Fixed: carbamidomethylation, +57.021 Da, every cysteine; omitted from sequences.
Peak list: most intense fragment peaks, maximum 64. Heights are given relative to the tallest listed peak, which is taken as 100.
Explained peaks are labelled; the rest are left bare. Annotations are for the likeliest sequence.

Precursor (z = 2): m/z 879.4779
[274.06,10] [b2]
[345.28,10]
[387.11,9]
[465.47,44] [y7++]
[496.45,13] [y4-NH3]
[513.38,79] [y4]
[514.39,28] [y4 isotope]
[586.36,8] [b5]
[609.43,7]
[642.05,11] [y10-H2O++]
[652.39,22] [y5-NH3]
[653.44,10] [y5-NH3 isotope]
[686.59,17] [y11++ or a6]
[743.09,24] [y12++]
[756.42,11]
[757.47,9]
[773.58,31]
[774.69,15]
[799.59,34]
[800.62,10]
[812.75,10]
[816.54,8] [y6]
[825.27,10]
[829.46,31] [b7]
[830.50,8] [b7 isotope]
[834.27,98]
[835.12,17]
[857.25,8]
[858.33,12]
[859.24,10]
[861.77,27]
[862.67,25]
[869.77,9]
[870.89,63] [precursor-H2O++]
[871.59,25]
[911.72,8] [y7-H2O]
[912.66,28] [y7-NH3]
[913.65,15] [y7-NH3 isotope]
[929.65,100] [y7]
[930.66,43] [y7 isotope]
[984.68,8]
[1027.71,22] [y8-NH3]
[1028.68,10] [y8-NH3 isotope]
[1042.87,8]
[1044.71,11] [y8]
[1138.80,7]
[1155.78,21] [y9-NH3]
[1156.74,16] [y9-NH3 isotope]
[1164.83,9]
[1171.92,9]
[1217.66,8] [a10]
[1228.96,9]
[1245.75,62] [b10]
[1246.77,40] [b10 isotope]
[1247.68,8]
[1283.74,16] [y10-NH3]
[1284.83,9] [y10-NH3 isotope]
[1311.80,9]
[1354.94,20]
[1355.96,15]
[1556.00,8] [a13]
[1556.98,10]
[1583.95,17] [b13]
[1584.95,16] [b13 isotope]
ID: LCLAQQDIFRPQLR (prob. 99%)
Mods: only the fixed ones; Monoisotopic mass: 1756.9407 Da; Precursor error: +0.3 ppm; Backbone bonds with an ion: 7 of 13; Precursor neutral mass: 1756.941 Da

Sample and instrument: This sample is of Staphylococcus aureus subsp. aureus str. Newman origin. The protein sample was treated with trypsin for digestion. Fragmentation = CID. Fragment tolerance: 0.5 m/z.